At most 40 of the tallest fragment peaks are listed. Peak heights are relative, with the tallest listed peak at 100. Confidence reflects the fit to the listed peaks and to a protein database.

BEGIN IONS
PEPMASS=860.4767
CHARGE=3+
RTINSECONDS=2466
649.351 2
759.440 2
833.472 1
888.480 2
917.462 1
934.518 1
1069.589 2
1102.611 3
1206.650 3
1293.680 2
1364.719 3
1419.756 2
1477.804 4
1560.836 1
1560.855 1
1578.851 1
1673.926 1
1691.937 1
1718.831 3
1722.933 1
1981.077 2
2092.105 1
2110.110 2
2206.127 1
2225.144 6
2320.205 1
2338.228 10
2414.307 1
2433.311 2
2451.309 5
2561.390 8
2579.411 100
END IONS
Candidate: KIIDESGLNVHSAITLEEAANKVK, near certain
Mods: none
Chemical formula: C112H191N31O38
Monoisotopic mass: 2578.3966 Da
Matched intensity: 87%
Bonds covered: 16 of 23
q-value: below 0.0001
Source protein: Succinate--CoA ligase [ADP-forming] subunit beta (sucC, A0A3M7L5H1)
Position in protein: 369-392
Protein's organism: Chryseobacterium nematophagum
Precursor neutral mass: 2578.408 Da
Residues whose order the peaks leave open: S6-V10, E18-A20, K22-V23
Ion assignments:
759.44	y7
888.48	y8
1069.59	b10
1102.61	y10
1206.65	b11
1293.68	b12
1364.72	b13
1477.80	b14
1560.84	b15-H2O
1578.85	b15
1673.93	b16-H2O
1691.94	b16
1981.08	y19
2092.11	b20
2110.11	y20
2206.13	b21
2225.14	y21
2320.21	y22-H2O
2338.23	y22
2433.31	b23
2451.31	y23
2579.41	precursor

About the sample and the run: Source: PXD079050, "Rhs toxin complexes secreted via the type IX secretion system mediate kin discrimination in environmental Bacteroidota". Species of origin: Chryseobacterium nematophagum. Conditions of this sample: material: culture supernatant (secreted proteins); genotype: wild type; time: overnight culture; extract: TCA precipitation. The proteins were cleaved with trypsin. Instrument | timsTOF HT.